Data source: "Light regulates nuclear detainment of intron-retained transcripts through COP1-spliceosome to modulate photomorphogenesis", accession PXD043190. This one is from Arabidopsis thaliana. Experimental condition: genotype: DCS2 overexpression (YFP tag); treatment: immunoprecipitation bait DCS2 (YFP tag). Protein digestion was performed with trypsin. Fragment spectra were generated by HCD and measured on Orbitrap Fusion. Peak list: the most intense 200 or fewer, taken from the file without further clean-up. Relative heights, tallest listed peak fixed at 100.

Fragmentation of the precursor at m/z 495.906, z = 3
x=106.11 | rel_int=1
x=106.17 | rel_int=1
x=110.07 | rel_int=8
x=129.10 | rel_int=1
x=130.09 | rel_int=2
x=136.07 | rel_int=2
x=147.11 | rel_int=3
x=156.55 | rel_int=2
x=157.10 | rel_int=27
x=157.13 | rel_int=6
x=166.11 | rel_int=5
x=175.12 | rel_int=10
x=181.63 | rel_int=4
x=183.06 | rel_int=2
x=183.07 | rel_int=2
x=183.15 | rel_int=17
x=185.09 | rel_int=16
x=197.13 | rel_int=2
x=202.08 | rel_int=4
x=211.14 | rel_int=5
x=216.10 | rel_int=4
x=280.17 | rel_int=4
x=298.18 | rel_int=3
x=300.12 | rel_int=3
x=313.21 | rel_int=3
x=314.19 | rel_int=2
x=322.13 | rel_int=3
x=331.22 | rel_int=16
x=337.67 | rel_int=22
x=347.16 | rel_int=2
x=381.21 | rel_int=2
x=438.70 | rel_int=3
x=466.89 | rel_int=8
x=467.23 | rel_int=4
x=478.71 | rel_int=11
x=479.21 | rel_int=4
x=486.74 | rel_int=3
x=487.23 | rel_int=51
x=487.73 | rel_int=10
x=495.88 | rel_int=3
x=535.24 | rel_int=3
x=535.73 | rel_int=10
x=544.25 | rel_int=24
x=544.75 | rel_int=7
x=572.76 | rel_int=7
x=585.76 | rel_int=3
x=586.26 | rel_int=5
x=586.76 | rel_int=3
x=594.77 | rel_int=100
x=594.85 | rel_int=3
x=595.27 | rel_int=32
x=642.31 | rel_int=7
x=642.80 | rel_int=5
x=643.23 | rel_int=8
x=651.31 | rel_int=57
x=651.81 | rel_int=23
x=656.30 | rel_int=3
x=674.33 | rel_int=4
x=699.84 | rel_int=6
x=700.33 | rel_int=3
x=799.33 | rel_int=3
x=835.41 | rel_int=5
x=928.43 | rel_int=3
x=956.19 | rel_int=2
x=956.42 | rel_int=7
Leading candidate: SPITNPSDNNDRR
Chance of being right: 99%
Modifications: none
Share of listed intensity explained: 86%
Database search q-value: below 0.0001
Labelled peaks: 157.10 [a2], 166.11 [y2++], 175.12 [y1], 183.15 [int. PI-CO], 185.09 [b2], 211.14 [int. PI], 216.10 [int. TN], 280.17 [b3-H2O], 298.18 [b3], 300.12 [int. PSD], 313.21 [y2-H2O], 314.19 [y2-NH3], 331.22 [y2], 337.67 [y5++], 381.21 [b4-H2O], 438.70 [y7++], 466.89 [y12+++], 467.23 [y12+++ M+1], 478.71 [y8-NH3++], 487.23 [y8++], 487.73 [y8++ M+1], 535.24 [y9-H2O++], 535.73 [y9-NH3++], 544.25 [y9++], 544.75 [y9++ M+1], 586.26 [y10-NH3++], 586.76 [y10-NH3++ M+1], 594.77 [y10++], 595.27 [y10++ M+1], 642.31 [y11-H2O++], 642.80 [y11-H2O++ M+1], 643.23 [int. PSDNND], 651.31 [y11++], 651.81 [y11++ M+1], 656.30 [b12++], 674.33 [y5], 699.84 [y12++], 956.42 [y8-NH3]